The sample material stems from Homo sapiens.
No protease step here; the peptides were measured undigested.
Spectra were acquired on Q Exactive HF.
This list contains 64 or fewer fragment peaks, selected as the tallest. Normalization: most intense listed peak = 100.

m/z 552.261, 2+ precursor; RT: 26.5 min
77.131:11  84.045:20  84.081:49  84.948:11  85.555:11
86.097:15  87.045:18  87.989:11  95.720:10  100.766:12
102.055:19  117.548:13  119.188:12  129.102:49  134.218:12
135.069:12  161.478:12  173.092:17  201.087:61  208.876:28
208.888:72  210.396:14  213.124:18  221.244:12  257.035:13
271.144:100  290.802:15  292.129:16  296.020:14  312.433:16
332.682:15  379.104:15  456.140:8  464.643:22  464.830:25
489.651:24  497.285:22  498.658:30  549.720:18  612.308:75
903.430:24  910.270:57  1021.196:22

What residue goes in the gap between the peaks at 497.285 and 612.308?
The spacing comes out at 115.023. That corresponds to aspartate (D), residue mass 115.027.

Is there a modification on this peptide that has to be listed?
No modifications to list.

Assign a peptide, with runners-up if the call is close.
AEYQDQRPP
Confidence: secure, 98%

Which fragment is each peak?
612.308: y_5, 201.087: b_2, 903.430: y_7, 497.285: y_4, 84.045: imm(E-H2O), 102.055: imm(E), 213.124: y_2, 173.092: a_2